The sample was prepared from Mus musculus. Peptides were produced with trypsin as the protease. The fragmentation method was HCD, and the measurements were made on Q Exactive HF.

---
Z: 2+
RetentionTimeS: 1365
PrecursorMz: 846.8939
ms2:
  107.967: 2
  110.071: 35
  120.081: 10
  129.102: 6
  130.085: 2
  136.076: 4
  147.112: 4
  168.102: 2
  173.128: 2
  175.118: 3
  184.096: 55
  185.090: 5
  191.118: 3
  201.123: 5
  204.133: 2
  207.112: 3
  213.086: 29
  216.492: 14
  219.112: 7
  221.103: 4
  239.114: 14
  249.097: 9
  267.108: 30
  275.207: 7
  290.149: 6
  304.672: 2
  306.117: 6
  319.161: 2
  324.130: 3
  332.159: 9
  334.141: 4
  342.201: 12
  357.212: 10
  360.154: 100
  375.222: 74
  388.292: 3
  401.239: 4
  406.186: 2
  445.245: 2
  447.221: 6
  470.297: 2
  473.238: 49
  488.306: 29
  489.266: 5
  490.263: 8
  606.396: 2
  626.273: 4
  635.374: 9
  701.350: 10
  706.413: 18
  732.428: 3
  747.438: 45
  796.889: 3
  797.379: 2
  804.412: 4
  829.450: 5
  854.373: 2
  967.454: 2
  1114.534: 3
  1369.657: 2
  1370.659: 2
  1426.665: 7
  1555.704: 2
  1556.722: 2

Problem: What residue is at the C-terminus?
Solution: Arginine, i.e. R.

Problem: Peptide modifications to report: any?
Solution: Yes - succinylation on K9 and carbamidomethylation on C13.

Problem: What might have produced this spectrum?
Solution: HEGPSAFLK(succ)GAYC(cam)R (99%)

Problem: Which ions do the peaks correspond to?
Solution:
- Imm-H, 110.071
- b2, 267.108
- a2, 239.114
- Imm-F, 120.081
- b2-H2O, 249.097
- y12, 1426.665
- b3-H2O, 306.117
- Imm-Y, 136.076
- y5, 626.273
- y1, 175.118
- b3, 324.130
- y8, 1114.534
- y11+i, 1370.659
- y7, 967.454
- y11, 1369.657
- y13, 1555.704
- y6, 854.373

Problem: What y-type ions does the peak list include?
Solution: y1, y5, y6, y7, y8, y11, y12 and y13.

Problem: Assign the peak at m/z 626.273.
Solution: That peak, m/z 626.273, is y5: the last 5 residues (GAYCR), charge 1+.

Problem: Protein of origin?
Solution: Mitochondrial glutamate carrier 1 (Slc25a22, Q9D6M3), residues 278 to 291.

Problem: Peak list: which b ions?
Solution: b2 and b3.